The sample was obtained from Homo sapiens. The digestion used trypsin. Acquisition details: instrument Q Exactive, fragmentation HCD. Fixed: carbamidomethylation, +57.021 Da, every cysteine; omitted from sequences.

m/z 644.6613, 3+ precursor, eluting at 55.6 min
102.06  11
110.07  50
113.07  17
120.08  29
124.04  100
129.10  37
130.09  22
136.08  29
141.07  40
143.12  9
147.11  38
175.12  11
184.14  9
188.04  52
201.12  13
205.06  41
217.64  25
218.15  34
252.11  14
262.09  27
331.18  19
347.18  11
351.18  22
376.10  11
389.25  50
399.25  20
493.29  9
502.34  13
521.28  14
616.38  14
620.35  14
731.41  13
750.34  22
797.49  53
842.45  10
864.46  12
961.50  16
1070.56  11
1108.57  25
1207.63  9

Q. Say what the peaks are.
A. [(110.07, "imm H"), (389.25, "y2+"), (205.06, "b2+"), (141.07, "b2-CH4SO+"), (147.11, "y1+"), (129.10, "y1-H2O+"), (120.08, "imm F"), (262.09, "b3+"), (1108.57, "y8+"), (351.18, "VNH internal"), (130.09, "y1-NH3+"), (961.50, "y7+"), (616.38, "y4+"), (731.41, "y5+"), (502.34, "y3+"), (864.46, "y14++"), (102.06, "imm E"), (842.45, "y6-H2O+"), (1207.63, "y9+")]

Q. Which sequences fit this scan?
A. GM(+15.99)GLVNHVFTEDNLK(+114.04)K
P(correct): 99%

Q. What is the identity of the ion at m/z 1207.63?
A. m/z 1207.63, ion y9+, the last 9 residues (VFTEDNLKK), charge 1+.

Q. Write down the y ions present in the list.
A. y1, y2, y3, y4, y5, y7, y8, y9 and y14.

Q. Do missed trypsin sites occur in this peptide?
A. No missed cleavages.